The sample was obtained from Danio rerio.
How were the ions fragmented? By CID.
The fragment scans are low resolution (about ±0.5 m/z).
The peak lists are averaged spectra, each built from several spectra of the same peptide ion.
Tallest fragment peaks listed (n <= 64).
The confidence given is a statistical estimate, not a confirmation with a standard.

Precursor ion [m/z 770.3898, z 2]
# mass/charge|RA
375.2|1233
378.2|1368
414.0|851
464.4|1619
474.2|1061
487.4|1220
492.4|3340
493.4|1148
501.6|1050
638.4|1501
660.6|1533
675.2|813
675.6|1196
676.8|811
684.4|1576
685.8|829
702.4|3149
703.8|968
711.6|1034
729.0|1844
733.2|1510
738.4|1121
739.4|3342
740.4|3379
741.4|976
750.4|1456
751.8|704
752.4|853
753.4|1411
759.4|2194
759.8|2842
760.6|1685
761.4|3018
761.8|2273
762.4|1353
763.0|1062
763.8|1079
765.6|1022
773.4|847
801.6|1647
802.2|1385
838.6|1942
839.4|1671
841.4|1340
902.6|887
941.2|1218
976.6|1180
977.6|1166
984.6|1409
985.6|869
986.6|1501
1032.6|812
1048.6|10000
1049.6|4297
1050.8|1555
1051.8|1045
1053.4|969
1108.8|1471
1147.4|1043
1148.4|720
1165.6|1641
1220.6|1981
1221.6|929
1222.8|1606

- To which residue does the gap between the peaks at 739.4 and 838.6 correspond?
  The residue matching the gap of 99.2 is valine (V), residue mass 99.1.

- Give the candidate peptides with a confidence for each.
  YGVGDPIVTSSVM(+15.99)AK 99%

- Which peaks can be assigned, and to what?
  464.4	y4
474.2	b5-H2O
492.4	b5
493.4	b5+i
638.4	y6
660.6	y13^2
684.4	b7-H2O
702.4	b7
739.4	y7
761.4	prec-H2O^2
801.6	b8
838.6	y8
902.6	b9
1048.6	y10
1049.6	y10+i
1220.6	y12
1221.6	y12+i